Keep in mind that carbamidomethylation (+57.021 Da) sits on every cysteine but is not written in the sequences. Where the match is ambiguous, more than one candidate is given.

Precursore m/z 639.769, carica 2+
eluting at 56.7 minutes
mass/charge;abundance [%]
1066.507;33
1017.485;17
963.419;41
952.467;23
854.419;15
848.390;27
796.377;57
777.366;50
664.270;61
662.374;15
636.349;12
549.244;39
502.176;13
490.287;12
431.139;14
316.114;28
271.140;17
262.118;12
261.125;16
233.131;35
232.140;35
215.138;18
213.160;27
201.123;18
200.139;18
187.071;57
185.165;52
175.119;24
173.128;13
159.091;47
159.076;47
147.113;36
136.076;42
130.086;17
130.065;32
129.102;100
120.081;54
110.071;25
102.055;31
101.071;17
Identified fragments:
175.12: y_1
232.14: y_2
549.24: y_5
664.27: y_6
848.39: y_8
963.42: y_9
187.07: b_2
316.11: b_3
431.14: b_4
502.18: b_5
159.08: a_2
102.06: immonium E
Leading candidate: DAEDALDAMDGR
Est. probability: 0.99
Alternatives: -
PTMs: none
Intensity explained: 33%
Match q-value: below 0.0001
Protein: Serine/arginine-rich splicing factor 2 (A0A7M7PZR9)
Location: 67-78
Precursor neutral mass: 1277.523 Da
Order taken from the database: D1-A2, A8-D10

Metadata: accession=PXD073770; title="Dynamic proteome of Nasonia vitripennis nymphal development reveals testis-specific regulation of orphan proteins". The origin of the sample is Nasonia vitripennis. For digestion, trypsin was used. The mass spectrometer was Q Exactive HF.